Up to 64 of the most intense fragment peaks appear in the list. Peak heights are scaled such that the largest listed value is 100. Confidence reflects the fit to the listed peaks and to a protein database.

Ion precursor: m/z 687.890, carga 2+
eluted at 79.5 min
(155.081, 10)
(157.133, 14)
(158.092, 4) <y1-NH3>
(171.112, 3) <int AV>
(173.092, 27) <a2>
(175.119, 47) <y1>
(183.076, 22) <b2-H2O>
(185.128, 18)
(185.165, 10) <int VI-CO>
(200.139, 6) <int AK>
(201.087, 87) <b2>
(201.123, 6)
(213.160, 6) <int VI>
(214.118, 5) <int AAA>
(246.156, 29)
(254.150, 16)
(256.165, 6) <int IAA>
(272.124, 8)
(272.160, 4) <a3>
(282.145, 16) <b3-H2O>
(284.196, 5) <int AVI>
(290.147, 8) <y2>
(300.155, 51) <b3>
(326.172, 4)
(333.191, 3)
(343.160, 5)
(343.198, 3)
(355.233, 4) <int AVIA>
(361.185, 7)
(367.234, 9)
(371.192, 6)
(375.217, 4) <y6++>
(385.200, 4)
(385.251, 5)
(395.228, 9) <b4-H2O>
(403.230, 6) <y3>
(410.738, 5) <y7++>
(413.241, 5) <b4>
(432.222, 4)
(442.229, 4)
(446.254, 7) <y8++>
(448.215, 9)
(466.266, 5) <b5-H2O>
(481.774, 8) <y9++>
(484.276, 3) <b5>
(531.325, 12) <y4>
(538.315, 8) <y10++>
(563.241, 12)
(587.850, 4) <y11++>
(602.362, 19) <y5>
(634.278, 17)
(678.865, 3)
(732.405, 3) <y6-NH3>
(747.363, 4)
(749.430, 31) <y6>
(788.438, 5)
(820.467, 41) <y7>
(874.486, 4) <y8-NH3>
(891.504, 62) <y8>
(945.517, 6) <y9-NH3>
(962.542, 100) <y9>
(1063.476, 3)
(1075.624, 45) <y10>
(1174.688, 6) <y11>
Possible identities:
1. EAVIAAAFAKLDR, 99%
Molecular formula: C62H103N17O18
Theoretical neutral mass: 1373.7667 Da
Explained intensity: 77%
Cleavages seen: 11 of 12
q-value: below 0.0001
Observed mass: 1373.765 Da
Probable co-eluting peptide: ALLSLAKGDRSEDFGVNDDLADSDAR [z=4] - b2 185.128, y2 246.156, y3 361.185, y4 448.215, y5 563.241, y6 634.278, y7 747.363

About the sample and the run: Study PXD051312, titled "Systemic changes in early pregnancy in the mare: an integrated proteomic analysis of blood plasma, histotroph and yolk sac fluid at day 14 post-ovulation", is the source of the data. The sample was sourced from Equus caballus. The protease here was trypsin. Ions fragmented via HCD.